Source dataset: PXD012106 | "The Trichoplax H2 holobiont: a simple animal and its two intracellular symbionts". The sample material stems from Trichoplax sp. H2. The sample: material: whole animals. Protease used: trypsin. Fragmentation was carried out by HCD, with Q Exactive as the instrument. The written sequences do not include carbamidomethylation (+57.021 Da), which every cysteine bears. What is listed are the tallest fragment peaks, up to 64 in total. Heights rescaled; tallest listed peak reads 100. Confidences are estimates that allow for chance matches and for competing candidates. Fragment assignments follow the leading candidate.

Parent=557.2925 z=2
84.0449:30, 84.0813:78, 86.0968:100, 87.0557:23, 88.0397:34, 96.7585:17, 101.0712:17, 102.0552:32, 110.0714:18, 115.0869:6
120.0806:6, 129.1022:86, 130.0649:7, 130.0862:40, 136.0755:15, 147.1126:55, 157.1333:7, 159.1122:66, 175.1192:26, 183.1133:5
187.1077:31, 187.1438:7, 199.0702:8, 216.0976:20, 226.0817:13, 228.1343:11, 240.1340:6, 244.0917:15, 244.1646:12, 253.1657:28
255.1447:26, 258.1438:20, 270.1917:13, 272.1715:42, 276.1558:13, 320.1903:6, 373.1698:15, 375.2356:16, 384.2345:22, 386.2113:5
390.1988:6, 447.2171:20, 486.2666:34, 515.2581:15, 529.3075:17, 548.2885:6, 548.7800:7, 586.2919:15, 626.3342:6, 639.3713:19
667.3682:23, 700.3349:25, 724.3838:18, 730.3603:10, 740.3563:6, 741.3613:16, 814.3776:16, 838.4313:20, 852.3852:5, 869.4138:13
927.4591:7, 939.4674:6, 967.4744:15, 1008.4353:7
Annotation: {"147.1126": "y1 +K", "276.1558": "y2 +E", "390.1988": "y3 +N", "447.2171": "y4 +G", "730.3603": "y6 +PW", "270.1917": "b2 +IR", "384.2345": "b3 +N", "667.3682": "b5 +PW", "724.3838": "b6 +G", "838.4313": "b7 +N", "967.4744": "b8 +E", "129.1022": "y1-H2O", "130.0862": "y1-NH3", "258.1438": "y2-H2O", "373.1698": "y3-NH3", "253.1657": "b2-NH3", "639.3713": "a5", "548.2885": "prec-H2O++", "548.7800": "prec-NH3++", "84.0449": "E-H2O immonium", "84.0813": "K-NH3 immonium", "86.0968": "L/I immonium", "87.0557": "N immonium", "102.0552": "E immonium"}
Leading candidate: IRNPWGNEK
Match probability: 0.99
Alternative assignments: none close
Calculated mass: 1112.5727 Da | Error: -2.0 ppm | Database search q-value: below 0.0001 | From protein: Calpain-3 (TRIADDRAFT_63582, B3RJS5)